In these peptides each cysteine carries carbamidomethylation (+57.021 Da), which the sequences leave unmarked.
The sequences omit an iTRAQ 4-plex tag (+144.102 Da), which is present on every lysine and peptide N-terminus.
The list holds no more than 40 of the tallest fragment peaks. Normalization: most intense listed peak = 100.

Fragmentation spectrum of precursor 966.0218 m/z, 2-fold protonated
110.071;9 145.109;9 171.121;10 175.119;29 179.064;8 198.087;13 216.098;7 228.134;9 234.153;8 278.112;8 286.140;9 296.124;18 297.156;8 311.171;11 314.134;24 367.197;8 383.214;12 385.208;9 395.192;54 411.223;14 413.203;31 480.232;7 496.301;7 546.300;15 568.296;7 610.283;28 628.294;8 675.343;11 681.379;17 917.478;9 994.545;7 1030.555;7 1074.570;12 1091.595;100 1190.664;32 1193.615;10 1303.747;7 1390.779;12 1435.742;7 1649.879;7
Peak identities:
y(1) +R	175.119
y(5)	546.300
y(6) +E	675.343
y(8) +LE	917.478
y(9) +L	1030.555
y(10) +Y	1193.615
y(12) +LE	1435.742
y(14) +TL	1649.879
b(2) +HT	383.214
b(3) +L	496.301
imm. H	110.071
cleaved tag	145.109
Assignment: HTLLEYLLEEGNLSR (confidence 99%)
PTMs: only the fixed ones | Elemental formula: C83[13C]3H139N22[15N]O27 | Monoisotopic mass: 1930.0282 Da | Mass error: +0.5 ppm | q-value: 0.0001 | Order taken from the database: L4-E5, L8-E9, G11-S14

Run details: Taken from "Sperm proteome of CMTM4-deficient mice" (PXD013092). Organism of origin: Mus musculus. Conditions of this sample: material: sperm; itraq mix: Cmtm4 knockout and wild type. The peptides come from proteins digested with trypsin. Spectra were acquired on Q Exactive.